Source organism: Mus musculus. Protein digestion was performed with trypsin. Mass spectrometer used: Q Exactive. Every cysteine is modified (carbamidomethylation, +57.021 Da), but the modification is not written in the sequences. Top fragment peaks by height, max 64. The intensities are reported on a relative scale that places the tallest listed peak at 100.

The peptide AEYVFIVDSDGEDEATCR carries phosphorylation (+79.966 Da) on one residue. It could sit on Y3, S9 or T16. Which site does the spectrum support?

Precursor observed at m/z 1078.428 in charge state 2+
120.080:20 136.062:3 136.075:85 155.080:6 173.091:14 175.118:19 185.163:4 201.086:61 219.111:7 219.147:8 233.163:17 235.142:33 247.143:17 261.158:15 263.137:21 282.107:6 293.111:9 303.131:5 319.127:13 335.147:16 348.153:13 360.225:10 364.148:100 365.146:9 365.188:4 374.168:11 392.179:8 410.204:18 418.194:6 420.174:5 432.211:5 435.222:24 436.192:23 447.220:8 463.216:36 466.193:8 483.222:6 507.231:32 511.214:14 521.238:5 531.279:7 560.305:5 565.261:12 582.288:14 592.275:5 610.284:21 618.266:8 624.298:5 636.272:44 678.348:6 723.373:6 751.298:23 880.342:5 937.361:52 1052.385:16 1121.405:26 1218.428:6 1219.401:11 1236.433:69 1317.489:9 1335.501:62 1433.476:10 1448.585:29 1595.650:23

The residue carrying it is S9: AEYVFIVDS[Phospho]DGEDEATCR. It is S9, and not Y3, that fits b3 at 364.148, b4 at 463.216 and b5 at 610.284. Looking at y4 at 507.231, y5 at 636.272 and y8 at 937.361, the match is with S9, not with T16.

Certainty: 99%
Labelled peaks:
120.080,immonium F
136.075,immonium Y
173.091,a2
175.118,y1
201.086,b2
219.147,internal VF-CO
233.163,internal FI-CO
235.142,internal YV-CO
247.143,internal VF
261.158,internal FI
263.137,internal YV
293.111,internal EY
335.147,y2
360.225,internal VFI
364.148,b3
374.168,internal EYV-H2O
392.179,internal EYV
410.204,internal YVF
435.222,a4
436.192,y3
463.216,b4
507.231,y4
582.288,a5
592.275,b5-H2O
610.284,b5
618.266,y5-H2O
636.272,y5
723.373,b6
751.298,y6
880.342,y7
937.361,y8
1052.385,y9
1121.405,y10-H3PO4
1236.433,y11-H3PO4
1335.501,y12-H3PO4
1433.476,y12
1448.585,y13-H3PO4
1595.650,y14-H3PO4